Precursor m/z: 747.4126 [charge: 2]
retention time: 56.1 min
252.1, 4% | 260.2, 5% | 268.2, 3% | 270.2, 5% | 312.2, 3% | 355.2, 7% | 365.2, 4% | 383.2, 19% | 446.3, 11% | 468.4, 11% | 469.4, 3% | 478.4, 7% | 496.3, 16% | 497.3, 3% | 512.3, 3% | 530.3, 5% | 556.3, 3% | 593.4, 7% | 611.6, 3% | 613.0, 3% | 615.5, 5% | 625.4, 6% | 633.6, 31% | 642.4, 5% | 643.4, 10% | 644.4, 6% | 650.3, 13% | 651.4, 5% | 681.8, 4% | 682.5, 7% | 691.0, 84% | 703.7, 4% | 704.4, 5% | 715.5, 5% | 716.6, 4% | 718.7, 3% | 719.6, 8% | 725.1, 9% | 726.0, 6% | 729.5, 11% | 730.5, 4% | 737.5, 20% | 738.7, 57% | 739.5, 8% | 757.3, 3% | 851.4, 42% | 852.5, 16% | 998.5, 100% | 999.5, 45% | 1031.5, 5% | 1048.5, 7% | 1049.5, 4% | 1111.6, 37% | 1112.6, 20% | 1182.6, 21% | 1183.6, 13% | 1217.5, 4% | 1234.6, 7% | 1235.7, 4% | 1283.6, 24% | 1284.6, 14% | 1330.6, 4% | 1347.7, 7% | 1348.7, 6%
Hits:
1. LPTALFNSGFWLK: 0.99
Error: +1.9 ppm
Cleavages seen: 12 of 12
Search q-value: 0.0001
Neutral mass: 1492.811 Da
Labelled peaks: y8 (998.5), y12^2+ (691.0), precursor-18^2+ (738.7), y8 isotope (999.5), y7 (851.4), y9 (1111.6), y11-18^2+ (633.6), y11 (1283.6), y10 (1182.6), y6 (737.5), y9 isotope (1112.6), b4 (383.2), y7 isotope (852.5), b5 (496.3), y11 isotope (1284.6), y5 (650.3), y10 isotope (1183.6), a5 (468.4), y3 (446.3), b6 (643.4), b11 (1234.6), a4 (355.2), b12 (1347.7), b5-18 (478.4), b10 (1048.5), y4 (593.4), b6 isotope (644.4), b6-18 (625.4), b12 isotope (1348.7), y5 isotope (651.4), y11^2+ (642.4), b10-17 (1031.5), y2 (260.2), a6 (615.5), b11 isotope (1235.7), b11-17 (1217.5), b4-18 (365.2), b12-17 (1330.6), b10 isotope (1049.5), b7 (757.3), b5 isotope (497.3), y9^2+ (556.3), b3 (312.2)

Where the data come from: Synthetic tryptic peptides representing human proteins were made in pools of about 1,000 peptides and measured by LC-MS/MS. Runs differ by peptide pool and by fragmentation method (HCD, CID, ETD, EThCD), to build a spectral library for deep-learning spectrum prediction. Experimental condition: run type: standard; material: synthetic tryptic peptide pool. Fragmentation was carried out by CID, with Orbitrap Fusion ETD as the instrument. Fragment tolerance: 0.5 m/z. Material: synthetic peptides.